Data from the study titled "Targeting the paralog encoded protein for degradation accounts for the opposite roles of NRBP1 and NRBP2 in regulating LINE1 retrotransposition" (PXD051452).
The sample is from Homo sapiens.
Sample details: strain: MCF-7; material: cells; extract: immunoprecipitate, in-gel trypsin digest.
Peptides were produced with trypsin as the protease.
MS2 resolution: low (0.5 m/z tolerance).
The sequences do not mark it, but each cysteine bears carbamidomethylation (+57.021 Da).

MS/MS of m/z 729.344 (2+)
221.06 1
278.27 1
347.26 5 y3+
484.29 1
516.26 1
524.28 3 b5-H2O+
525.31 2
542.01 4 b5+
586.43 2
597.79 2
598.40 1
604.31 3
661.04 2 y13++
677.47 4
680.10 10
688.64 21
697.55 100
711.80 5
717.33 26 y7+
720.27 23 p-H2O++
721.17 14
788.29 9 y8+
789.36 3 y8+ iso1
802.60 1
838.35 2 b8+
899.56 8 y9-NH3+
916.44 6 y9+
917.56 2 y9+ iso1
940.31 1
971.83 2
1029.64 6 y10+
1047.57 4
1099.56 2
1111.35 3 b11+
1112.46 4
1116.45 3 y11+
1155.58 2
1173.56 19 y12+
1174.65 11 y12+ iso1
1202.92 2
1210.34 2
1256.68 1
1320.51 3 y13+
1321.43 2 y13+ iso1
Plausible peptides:
1) HM(+15.99)GSIQAPTGDTAR - high
Modified residues: oxidation on M2 | Bond coverage: 9 of 13 | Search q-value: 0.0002 | Residues whose order the peaks leave open: T9-D11, T12-R14